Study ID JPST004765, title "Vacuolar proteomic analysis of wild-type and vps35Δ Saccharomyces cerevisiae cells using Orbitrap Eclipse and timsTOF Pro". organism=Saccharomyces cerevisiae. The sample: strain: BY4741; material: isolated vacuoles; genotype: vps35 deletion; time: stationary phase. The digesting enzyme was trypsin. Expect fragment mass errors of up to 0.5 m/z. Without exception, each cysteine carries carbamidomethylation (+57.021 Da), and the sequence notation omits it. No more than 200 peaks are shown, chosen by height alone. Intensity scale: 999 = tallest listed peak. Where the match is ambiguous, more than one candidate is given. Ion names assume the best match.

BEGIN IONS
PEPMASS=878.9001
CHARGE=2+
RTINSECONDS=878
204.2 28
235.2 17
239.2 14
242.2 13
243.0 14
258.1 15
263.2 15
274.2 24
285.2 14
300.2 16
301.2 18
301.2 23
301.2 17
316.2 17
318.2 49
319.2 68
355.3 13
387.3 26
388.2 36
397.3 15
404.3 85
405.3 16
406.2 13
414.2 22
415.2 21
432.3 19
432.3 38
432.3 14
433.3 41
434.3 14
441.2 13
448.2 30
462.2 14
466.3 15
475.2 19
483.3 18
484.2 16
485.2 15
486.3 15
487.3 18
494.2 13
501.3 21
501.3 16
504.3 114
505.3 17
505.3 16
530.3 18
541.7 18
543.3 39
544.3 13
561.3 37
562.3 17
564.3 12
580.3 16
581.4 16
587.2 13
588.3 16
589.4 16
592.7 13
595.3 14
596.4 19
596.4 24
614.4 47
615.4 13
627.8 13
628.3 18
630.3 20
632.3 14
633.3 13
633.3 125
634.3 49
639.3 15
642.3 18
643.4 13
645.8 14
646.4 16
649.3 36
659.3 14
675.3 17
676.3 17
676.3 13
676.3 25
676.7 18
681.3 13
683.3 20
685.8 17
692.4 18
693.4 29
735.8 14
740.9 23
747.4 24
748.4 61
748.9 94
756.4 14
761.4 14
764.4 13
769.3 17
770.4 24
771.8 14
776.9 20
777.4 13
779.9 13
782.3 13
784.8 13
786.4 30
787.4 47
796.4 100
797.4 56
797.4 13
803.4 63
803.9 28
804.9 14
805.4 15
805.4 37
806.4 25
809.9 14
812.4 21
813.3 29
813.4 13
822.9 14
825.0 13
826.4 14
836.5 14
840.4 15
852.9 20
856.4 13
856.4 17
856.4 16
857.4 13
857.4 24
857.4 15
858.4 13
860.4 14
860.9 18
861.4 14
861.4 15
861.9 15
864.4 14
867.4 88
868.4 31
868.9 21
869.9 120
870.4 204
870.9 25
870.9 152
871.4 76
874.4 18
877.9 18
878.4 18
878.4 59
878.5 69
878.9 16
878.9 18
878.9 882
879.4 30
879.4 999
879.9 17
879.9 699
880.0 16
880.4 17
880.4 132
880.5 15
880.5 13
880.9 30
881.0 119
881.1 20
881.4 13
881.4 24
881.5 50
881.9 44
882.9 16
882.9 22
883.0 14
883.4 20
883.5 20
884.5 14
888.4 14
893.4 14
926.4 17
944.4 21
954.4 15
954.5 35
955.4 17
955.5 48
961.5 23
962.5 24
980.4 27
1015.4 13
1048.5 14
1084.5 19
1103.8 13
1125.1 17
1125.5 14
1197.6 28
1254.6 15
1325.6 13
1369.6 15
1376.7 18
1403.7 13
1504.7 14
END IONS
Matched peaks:
* 204.2 = y2+
* 318.2 = y3+
* 504.3 = y4+
* 633.3 = y5+
* 796.4 = y6+
* 867.4 = y7+
* 954.5 = y8+
* 1325.6 = y11+
* 748.4 = y13++
* 805.4 = y14++
* 319.2 = b3+
* 432.3 = b4+
* 561.3 = b5+
* 675.3 = b6+
* 803.4 = b7+
* 961.5 = b9+
* 300.2 = y3-H2O+
* 486.3 = y4-H2O+
* 487.3 = y4-NH3+
* 414.2 = b4-H2O+
* 543.3 = b5-H2O+
* 786.4 = b7-NH3+
* 944.4 = b9-NH3+
* 404.3 = a4+
* 869.9 = parent-H2O++
* 505.3 = y4+ isotope
* 562.3 = b5+ isotope
* 634.3 = y5+ isotope
* 797.4 = y6+ isotope
* 868.4 = y7+ isotope
* 955.4 = y8+ isotope
Proposed peptide: FNGIENQSAYEWNGK (confidence 99%)
PTMs: none
Chemical formula: C78H109N21O26
Share of listed intensity explained: 19%
Species: Saccharomyces cerevisiae
Measured neutral mass: 1755.786 Da